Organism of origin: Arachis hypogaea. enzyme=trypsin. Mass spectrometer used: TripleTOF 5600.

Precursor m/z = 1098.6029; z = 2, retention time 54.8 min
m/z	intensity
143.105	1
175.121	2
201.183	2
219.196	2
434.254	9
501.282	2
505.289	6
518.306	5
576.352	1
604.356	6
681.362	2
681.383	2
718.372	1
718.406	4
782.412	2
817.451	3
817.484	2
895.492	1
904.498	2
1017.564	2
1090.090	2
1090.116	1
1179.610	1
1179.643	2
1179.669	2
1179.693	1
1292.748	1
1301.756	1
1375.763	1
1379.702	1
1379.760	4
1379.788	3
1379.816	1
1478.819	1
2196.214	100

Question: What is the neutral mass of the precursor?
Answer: Computed: 2195.191 Da. Method: (m/z − 1.00728) × 2.

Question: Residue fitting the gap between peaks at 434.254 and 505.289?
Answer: The spacing comes out at 71.035. That corresponds to alanine (A), residue mass 71.037.

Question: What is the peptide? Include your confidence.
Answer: [iTRAQ8plex]-EAVNVSLGNLLTYPFVR (high, 99%)

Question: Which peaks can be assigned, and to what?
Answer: 175.121 (y1) | 434.254 (b1) | 501.282 (y4-NH3) | 505.289 (b2) | 518.306 (y4) | 576.352 (a3) | 604.356 (b3) | 681.362 (y5) | 681.383 (y12-H2O^2) | 718.406 (b4) | 782.412 (y6) | 817.484 (b5) | 895.492 (y7) | 904.498 (b6) | 1017.564 (b7) | 1090.116 (p-NH3^2) | 1179.643 (y10) | 1292.748 (y11) | 1301.756 (b10) | 1379.760 (y12) | 1478.819 (y13) | 2196.214 (p)

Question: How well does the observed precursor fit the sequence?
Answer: Compared with the calculated m/z (1098.6201), the error amounts to -15.7 ppm.

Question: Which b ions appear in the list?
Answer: b1, b2, b3, b4, b5, b6, b7 and b10.